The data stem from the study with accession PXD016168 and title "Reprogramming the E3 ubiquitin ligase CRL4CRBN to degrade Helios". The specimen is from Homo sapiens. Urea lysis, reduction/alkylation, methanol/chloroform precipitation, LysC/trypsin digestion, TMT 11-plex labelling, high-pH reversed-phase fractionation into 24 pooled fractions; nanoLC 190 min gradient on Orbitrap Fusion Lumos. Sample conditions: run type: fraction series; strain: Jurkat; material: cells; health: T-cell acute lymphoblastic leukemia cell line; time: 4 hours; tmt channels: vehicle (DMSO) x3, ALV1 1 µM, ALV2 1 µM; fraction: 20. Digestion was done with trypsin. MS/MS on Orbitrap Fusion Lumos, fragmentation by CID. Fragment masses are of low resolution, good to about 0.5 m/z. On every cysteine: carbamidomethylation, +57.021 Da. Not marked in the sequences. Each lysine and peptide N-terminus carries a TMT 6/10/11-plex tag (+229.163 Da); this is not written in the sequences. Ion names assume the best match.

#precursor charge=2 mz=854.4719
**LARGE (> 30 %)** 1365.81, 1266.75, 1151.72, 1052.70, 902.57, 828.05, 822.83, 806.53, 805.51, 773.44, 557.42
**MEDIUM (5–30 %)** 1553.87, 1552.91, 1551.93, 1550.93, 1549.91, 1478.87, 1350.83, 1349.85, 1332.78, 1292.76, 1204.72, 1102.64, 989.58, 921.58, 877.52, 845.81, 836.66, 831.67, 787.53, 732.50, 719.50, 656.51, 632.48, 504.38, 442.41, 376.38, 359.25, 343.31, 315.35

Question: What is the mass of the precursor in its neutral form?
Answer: The expression (m/z − 1.00728) × 2 evaluates to 1706.929 Da.

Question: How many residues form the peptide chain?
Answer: Length: 11 residues.

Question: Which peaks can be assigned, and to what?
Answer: 376.38 = y1, 504.38 = y2, 632.48 = y3, 719.50 = y4, 806.53 = y5, 921.58 = y6, 1052.70 = y7, 1151.72 = y8, 1266.75 = y9, 1365.81 = y10, 343.31 = b1, 442.41 = b2, 557.42 = b3, 656.51 = b4, 787.53 = b5, 902.57 = b6, 989.58 = b7, 1204.72 = b9, 1332.78 = b10, 359.25 = y1-NH3, 315.35 = a1, 845.81 = precursor-H2O^2+

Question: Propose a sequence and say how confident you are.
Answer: IVDVMDSSQQK (0.99)

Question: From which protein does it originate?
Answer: WD repeat and HMG-box DNA-binding protein 1 (WDHD1, O75717), residues 120 to 130.

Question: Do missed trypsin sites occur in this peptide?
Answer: It has none.